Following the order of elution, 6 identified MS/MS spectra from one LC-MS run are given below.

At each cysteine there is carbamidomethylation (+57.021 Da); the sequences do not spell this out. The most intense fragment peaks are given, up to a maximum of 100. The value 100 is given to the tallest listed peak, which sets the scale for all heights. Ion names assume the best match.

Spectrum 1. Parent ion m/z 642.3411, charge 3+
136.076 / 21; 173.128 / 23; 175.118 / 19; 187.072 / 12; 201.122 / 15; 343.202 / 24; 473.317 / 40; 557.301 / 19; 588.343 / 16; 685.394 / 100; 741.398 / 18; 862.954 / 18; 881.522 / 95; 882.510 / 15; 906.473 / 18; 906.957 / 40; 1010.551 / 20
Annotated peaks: {"473.317": "y4", "588.343": "y5 +D", "685.394": "y6 +P", "343.202": "y6²⁺", "881.522": "y8 +PV", "1010.551": "y9 +E", "741.398": "y15²⁺", "862.954": "y18²⁺ +GGE", "906.473": "y19²⁺ +S", "201.122": "b2 +LS", "173.128": "a2"}
Top candidate: LSGGEGAGASKEPVPDAVRK
Probability: 0.90
PTMs: none | Calculated mass: 1924.0014 Da | Share of listed intensity explained: 75% | Taxon: Dreissena polymorpha | Measured neutral mass: 1924.001 Da | Stretches of unproven order: G3-E5, G6-K11, P13-V14, A17-K20

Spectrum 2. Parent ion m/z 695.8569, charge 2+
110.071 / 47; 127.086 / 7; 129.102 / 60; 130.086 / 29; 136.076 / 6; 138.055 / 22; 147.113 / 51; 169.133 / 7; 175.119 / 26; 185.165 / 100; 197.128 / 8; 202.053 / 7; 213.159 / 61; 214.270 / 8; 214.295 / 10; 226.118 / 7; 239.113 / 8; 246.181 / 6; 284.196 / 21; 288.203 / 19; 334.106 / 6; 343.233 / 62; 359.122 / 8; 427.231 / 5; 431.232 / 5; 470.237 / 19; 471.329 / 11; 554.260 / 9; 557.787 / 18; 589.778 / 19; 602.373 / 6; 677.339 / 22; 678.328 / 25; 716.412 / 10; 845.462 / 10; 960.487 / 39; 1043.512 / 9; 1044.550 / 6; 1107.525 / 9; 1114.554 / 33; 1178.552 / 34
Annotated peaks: {"147.113": "y1 +K", "246.181": "y2 +V", "343.233": "y3 +P", "471.329": "y4 +K", "602.373": "y5 +M", "716.412": "y6 +N", "845.462": "y7 +E", "960.487": "y8 +D", "1107.525": "y9 +M[Oxidation]", "554.260": "y9²⁺", "1178.552": "y10 +A", "589.778": "y10²⁺", "213.159": "b2 +VL", "284.196": "b3 +A", "431.232": "b4 +M[Oxidation]", "129.102": "y1-H2O", "130.086": "y1-NH3", "1043.512": "y9-CH4SO", "1114.554": "y10-CH4SO", "185.165": "a2", "169.133": "int PV-CO", "197.128": "int PV", "334.106": "int AM[Oxidation]D", "359.122": "int DEN"}
Top candidate: VLAM[Oxidation]DENMKPVK
Probability: 0.99
PTMs: oxidation on M4 | Calculated mass: 1389.6996 Da | Share of listed intensity explained: 70% | Taxon: Dreissena polymorpha | Measured neutral mass: 1389.699 Da | Stretches of unproven order: V1-L2

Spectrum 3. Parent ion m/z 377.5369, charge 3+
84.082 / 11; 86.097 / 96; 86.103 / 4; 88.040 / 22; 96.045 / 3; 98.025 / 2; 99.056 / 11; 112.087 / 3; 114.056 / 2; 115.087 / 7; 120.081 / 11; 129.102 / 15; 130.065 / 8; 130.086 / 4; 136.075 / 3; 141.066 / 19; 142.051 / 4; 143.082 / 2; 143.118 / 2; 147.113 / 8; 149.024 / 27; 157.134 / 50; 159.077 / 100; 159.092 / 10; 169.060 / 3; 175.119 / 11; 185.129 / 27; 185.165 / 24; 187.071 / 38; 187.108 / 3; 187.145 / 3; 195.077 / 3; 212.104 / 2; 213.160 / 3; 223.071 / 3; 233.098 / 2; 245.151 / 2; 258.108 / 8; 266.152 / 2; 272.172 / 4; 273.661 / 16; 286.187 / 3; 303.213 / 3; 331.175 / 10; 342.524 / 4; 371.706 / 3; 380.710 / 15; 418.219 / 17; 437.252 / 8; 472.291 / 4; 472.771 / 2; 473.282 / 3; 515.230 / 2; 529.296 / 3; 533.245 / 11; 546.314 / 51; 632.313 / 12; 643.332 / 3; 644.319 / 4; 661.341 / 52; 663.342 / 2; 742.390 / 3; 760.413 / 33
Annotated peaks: {"147.113": "y1 +K", "303.213": "y2 +R", "245.151": "y3²⁺ +W", "546.314": "y4 +G", "273.661": "y4²⁺", "661.341": "y5 +D", "331.175": "y5²⁺", "760.413": "y6 +V", "380.710": "y6²⁺", "437.252": "y7²⁺ +L", "472.771": "y8²⁺ +A", "187.071": "b2 +DA", "258.108": "b3 +A", "129.102": "y1-H2O", "130.086": "y1-NH3", "286.187": "y2-NH3", "643.332": "y5-H2O", "644.319": "y5-NH3", "371.706": "y6-H2O²⁺", "169.060": "b2-H2O", "88.040": "a1", "159.077": "a2", "115.087": "int AA-CO", "143.082": "int AA", "157.134": "int AL-CO", "185.129": "int AL", "185.165": "int LV-CO", "213.160": "int LV", "84.082": "imm(K-NH3)", "86.097": "imm(L/I)", "112.087": "imm(R-NH3)", "159.092": "imm(W)"}
Top candidate: DAALVDGWRK
Probability: 0.99
PTMs: none | Calculated mass: 1129.5880 Da | Share of listed intensity explained: 77% | Taxon: Dreissena polymorpha | Measured neutral mass: 1129.589 Da | Stretches of unproven order: D1-A2

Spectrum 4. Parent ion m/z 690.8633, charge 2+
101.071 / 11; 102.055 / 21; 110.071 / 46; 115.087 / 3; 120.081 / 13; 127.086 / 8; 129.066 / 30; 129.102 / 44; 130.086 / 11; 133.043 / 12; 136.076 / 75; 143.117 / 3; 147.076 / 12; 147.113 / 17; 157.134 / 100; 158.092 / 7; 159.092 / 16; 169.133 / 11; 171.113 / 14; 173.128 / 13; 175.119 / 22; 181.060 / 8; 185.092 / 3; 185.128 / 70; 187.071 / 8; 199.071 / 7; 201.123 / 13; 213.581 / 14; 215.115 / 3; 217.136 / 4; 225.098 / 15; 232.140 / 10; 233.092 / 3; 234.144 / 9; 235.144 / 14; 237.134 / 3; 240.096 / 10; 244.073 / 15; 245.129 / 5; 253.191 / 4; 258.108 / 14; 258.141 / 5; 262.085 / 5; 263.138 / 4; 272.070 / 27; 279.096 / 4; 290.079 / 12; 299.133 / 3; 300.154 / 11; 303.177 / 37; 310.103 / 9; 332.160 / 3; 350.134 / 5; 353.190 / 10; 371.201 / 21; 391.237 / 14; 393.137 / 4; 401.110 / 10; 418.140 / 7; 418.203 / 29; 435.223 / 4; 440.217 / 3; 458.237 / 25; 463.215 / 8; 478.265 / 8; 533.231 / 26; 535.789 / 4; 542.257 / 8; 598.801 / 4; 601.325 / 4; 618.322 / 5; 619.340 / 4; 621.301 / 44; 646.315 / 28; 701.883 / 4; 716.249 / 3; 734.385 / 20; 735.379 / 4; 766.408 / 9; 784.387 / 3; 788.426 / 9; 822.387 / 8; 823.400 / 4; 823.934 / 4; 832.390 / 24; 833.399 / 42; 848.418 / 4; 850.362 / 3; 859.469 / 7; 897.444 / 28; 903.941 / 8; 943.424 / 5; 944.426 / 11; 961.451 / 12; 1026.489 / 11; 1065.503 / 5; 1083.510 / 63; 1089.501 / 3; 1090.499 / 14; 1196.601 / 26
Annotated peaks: {"147.113": "y1 +K", "234.144": "y2 +S", "371.201": "y3 +H", "458.237": "y4 +S", "621.301": "y5 +Y", "734.385": "y6 +I", "897.444": "y7 +Y", "1026.489": "y8 +E", "1083.510": "y9 +G", "542.257": "y9²⁺", "1196.601": "y10 +I", "598.801": "y10²⁺", "185.128": "b2 +AI", "129.102": "y1-H2O", "130.086": "y1-NH3", "353.190": "y3-H2O", "440.217": "y4-H2O", "1065.503": "y9-H2O", "157.134": "a2", "143.117": "int IG-CO", "171.113": "int IG", "187.071": "int GE", "225.098": "int SH", "300.154": "int IGE", "350.134": "int GEY", "463.215": "int IGEY", "102.055": "imm(E)", "110.071": "imm(H)", "136.076": "imm(Y)"}
Top candidate: AIIGEYIYSHSK
Probability: 0.99
PTMs: none | Calculated mass: 1379.7085 Da | Share of listed intensity explained: 50% | Measured neutral mass: 1379.712 Da | Stretches of unproven order: A1-I2
Probable second peptide in the scan: ECEQWLDDAGR (2+, m/z 689.79): y1 175.119, y2 232.140, b2 290.079, y3 303.177, y4 418.203, y5 533.231, y6 646.315, y7 832.390, y9 1089.501

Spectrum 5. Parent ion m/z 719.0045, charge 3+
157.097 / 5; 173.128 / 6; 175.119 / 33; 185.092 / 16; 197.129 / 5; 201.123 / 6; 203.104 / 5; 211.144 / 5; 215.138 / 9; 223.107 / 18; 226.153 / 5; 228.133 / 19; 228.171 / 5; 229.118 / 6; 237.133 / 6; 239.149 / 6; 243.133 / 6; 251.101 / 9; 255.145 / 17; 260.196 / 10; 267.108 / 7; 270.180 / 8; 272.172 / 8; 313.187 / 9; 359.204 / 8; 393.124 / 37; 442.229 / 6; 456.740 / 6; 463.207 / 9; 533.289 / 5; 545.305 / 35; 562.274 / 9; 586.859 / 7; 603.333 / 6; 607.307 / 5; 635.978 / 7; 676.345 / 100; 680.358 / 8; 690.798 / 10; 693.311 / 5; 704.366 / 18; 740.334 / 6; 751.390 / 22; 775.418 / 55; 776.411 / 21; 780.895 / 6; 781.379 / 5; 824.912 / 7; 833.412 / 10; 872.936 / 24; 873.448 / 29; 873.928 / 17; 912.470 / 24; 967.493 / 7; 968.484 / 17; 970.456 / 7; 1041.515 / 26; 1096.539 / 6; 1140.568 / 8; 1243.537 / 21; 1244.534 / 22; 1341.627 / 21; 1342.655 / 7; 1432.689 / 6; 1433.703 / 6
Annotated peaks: {"175.119": "y1 +R", "272.172": "y2 +P", "359.204": "y3 +S", "545.305": "y5 +SV", "676.345": "y6 +M", "775.418": "y7 +V", "912.470": "y8 +H", "456.740": "y8²⁺", "1041.515": "y9 +E", "1432.689": "y12 +EYV", "780.895": "y13²⁺ +K", "872.936": "y15²⁺ +PS", "251.101": "b2 +YS", "1243.537": "b10", "690.798": "b11²⁺ +H", "740.334": "b12²⁺ +V", "255.145": "y2-NH3", "393.124": "b3-H2O", "223.107": "a2", "157.097": "int PS-CO", "185.092": "int PS", "201.123": "int VE-CO", "229.118": "int VE", "237.133": "int HV", "267.108": "int EH", "313.187": "int PSK", "442.229": "int PSKE", "704.366": "int PSKEYV", "1244.534": "b10 13C", "1433.703": "y12 13C"}
Top candidate: YSCPSKEYVEHVMSVSPR
Probability: 0.99
PTMs: only the fixed ones | Calculated mass: 2153.9874 Da | Share of listed intensity explained: 63% | Taxon: Dreissena polymorpha | Measured neutral mass: 2153.992 Da | Stretches of unproven order: Y1-S2, P4-S5, E7-V9, S14-V15

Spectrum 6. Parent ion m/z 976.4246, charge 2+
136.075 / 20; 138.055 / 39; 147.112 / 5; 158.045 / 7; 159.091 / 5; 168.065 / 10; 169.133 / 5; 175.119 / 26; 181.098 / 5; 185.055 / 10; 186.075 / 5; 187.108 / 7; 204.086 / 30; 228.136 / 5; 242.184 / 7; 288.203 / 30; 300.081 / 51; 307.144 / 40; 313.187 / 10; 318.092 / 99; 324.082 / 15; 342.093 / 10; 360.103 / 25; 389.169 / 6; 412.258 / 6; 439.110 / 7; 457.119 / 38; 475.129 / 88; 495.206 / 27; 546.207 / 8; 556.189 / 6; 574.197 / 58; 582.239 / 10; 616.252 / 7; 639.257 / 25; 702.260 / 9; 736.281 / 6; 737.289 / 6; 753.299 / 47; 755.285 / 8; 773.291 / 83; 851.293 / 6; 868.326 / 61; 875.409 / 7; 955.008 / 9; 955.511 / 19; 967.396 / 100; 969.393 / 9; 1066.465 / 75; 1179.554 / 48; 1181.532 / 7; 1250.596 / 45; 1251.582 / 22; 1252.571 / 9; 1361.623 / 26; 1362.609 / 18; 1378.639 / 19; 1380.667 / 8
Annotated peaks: {"147.112": "y1 +K", "307.144": "y2 +C", "495.206": "y4 +GM", "582.239": "y5 +S", "639.257": "y6 +G", "753.299": "y7 +N", "868.326": "y8 +D", "967.396": "y9 +V", "1066.465": "y10 +V", "1179.554": "y11 +L", "1250.596": "y12 +A", "1378.639": "y13 +Q", "158.045": "b1 +[Acetyl]-D", "360.103": "b3 +DS", "475.129": "b4 +D", "574.197": "b5 +V", "702.260": "b6 +Q", "773.291": "b7 +A", "736.281": "y7-NH3", "851.293": "y8-NH3", "1361.623": "y13-NH3", "342.093": "b3-H2O", "457.119": "b4-H2O", "556.189": "b5-H2O", "755.285": "b7-H2O", "1181.532": "b11-H2O", "546.207": "a5", "228.136": "int VQ", "300.081": "int DSD-H2O", "313.187": "int QAL", "318.092": "int DSD", "412.258": "int VQAL"}
Top candidate: [Acetyl]-DDSDVQALVVDNGSGMCK
Probability: 0.99
PTMs: acetylation on the N-terminus | Calculated mass: 1950.8299 Da | Share of listed intensity explained: 76% | Measured neutral mass: 1950.835 Da | Stretches of unproven order: D2-S3, G15-M16

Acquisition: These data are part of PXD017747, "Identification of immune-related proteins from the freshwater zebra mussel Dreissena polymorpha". The sample was prepared from Dreissena polymorpha. Digestion was done with trypsin. Spectrometer: Q Exactive HF.